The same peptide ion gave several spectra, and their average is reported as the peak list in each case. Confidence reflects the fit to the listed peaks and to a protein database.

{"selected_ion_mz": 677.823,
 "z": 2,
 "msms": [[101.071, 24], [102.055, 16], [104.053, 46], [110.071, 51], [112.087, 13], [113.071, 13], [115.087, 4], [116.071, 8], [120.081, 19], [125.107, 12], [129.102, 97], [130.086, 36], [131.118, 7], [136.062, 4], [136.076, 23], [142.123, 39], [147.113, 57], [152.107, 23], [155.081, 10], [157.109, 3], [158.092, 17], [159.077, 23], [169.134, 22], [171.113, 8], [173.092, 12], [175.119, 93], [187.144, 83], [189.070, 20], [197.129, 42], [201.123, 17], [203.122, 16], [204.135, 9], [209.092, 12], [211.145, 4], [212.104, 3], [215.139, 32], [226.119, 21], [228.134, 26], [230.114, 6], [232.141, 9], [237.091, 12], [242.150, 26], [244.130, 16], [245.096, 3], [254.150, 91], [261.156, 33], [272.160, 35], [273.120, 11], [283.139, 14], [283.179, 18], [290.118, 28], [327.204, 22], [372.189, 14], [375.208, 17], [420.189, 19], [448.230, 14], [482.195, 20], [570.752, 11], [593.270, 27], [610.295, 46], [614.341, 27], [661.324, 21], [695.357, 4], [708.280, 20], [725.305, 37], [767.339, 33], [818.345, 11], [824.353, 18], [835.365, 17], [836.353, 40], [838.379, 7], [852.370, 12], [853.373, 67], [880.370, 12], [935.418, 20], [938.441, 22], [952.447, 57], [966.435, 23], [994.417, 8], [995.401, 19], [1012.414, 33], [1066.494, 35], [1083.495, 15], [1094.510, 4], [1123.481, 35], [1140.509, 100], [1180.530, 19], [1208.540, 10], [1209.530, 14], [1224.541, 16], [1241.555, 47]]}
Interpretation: LTGMVQDAQQNK and a sodium ion in place of a proton (+21.982 Da), position not fixed by the fragments (prob. 0.99)
Fragment matches: [(101.071, "imm. Q"), (104.053, "imm. M"), (129.102, "y1-H2O"), (130.086, "y1-NH3"), (147.113, "y1"), (159.077, "int TG"), (187.144, "a2"), (189.070, "int GM"), (197.129, "b2-H2O"), (215.139, "b2"), (228.134, "int VQ"), (244.130, "y2-NH3"), (254.150, "b3-H2O"), (261.156, "y2"), (272.160, "b3"), (290.118, "int TGM"), (372.189, "y3-NH3"), (570.752, "y10^2"), (767.339, "b7"), (835.365, "y7-H2O"), (836.353, "y7-NH3"), (838.379, "b8"), (853.373, "y7"), (935.418, "y8-NH3"), (938.441, "a9"), (952.447, "y8"), (966.435, "b9"), (1083.495, "y9"), (1123.481, "y10-NH3"), (1140.509, "y10"), (1180.530, "a11"), (1208.540, "b11"), (1209.530, "b11 M+1"), (1224.541, "y11-NH3"), (1241.555, "y11")]

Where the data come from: The sample analysed here came from Escherichia coli. Fragmentation by HCD.